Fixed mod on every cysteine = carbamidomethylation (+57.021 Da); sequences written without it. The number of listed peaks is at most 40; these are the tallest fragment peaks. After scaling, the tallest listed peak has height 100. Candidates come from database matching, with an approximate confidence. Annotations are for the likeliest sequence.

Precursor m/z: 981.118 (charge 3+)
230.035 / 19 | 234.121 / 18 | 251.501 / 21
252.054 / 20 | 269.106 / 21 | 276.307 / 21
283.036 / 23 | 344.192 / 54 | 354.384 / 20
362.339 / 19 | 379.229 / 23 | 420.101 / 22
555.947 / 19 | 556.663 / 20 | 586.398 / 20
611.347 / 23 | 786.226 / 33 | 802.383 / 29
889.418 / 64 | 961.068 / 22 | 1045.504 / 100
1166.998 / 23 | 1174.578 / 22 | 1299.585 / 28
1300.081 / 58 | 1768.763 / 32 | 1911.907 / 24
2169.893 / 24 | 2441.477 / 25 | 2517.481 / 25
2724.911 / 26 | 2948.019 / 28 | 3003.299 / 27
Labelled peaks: b4 at 344.192, b7 at 611.347, y7 at 802.383, y8 at 889.418, y10 at 1045.504, y25^2 at 1299.585, y25^2 M+1 at 1300.081, y17 at 1768.763
Sequences that fit:
1. TGGKPVAASMCIGPEGDMHGVSPAECAVR (60%)
2. something unlisted (40%)

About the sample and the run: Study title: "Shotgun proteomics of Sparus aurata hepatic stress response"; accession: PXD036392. organism=Sparus aurata. Experimental condition: material: liver; trial: net handling; time: 45 days. Cleaved with trypsin. MS/MS acquired on Q Exactive.